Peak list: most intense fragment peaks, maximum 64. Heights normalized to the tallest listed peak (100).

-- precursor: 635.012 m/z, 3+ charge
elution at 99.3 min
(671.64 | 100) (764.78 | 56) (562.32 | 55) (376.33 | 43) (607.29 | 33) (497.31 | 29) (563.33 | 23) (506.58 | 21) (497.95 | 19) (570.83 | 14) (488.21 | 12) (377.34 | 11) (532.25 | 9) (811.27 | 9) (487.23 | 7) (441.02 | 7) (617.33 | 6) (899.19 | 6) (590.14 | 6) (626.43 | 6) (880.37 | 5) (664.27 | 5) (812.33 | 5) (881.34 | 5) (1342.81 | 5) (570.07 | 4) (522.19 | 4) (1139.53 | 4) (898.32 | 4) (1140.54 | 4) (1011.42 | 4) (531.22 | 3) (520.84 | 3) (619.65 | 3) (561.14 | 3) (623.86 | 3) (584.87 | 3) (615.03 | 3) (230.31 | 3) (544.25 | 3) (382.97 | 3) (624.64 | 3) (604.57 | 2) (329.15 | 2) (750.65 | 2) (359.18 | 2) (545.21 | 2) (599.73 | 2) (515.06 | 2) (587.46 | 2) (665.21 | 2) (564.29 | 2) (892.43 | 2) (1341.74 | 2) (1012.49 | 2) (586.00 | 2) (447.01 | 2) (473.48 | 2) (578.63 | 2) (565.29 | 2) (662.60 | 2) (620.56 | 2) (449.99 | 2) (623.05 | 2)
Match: (+229.16)-YGDVFSLQMAWK(+229.16), high
Cleavages seen: 7 of 11; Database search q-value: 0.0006; Precursor neutral mass: 1902.014 Da
Interpreted peaks: 359.18 -> y1-NH3 | 376.33 -> y1 | 377.34 -> y1 13C | 497.31 -> b7-H2O^2 | 506.58 -> b7^2 | 544.25 -> y2-H2O | 562.32 -> y2 | 563.33 -> y2 13C | 664.27 -> b4 | 665.21 -> b4 13C | 671.64 -> b10^2 | 764.78 -> b11^2 | 811.27 -> b5 | 812.33 -> b5 13C | 880.37 -> b6-H2O | 892.43 -> y5 | 898.32 -> b6 | 1011.42 -> b7 | 1012.49 -> b7 13C | 1139.53 -> b8 | 1140.54 -> b8 13C | 1341.74 -> b10

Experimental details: Organism(s): Mus musculus. The proteins underwent trypsin digestion. Fragmentation: CID; instrument: Orbitrap Fusion Lumos. Expect fragment mass errors of up to 0.5 m/z.